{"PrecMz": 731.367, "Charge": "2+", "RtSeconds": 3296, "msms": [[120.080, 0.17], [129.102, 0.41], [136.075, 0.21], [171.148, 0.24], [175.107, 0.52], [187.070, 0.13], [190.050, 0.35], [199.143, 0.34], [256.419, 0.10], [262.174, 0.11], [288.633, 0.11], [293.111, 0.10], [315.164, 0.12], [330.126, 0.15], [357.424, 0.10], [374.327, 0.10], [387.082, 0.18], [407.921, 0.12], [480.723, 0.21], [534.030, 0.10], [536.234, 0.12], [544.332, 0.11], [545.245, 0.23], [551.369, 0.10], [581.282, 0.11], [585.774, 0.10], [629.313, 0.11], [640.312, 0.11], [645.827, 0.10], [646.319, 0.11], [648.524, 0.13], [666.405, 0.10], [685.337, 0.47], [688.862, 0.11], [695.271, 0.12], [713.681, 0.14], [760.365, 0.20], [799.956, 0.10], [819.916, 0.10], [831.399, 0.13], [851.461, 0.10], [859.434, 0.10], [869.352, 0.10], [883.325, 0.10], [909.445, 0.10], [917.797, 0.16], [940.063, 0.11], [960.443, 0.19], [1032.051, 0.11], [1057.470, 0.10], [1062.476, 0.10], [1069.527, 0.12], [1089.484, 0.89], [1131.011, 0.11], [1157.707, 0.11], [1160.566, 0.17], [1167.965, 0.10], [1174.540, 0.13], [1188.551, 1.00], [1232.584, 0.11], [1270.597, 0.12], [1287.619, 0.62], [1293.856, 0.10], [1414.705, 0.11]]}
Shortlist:
  GEKMSINAEEVVVG, confident
Formula: C61H104N16O23S
Share of listed intensity explained: 51%
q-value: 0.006
From protein: Sodium/potassium-transporting ATPase subunit alpha-1 (ATP1A1, P05023)
Location: 175-188
Organism: Homo sapiens
Fragment annotation: int. VV-CO (171.148); y2+ (175.107); b2+ (187.070); int. VV (199.143); b3+ (315.164); int. AEE (330.126); b9++ (480.723); b10++ (545.245); b11-H2O++ (585.774); b6+ (646.319); b13-NH3++ (685.337); b7+ (760.365); b8+ (831.399); b9+ (960.443); b10+ (1089.484); a11+ (1160.566); b11+ (1188.551); b12-NH3+ (1270.597); b12+ (1287.619)

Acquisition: Source organism: Homo sapiens. Recorded for this sample: material: tumor tissue; clinical group: clear cell renal cell carcinoma; extract: HLA class II peptides (Tü39 and L243 immunoprecipitation). Data were acquired on peptides that had not been treated with a protease. The fragmentation method was HCD, and the measurements were made on LTQ Orbitrap.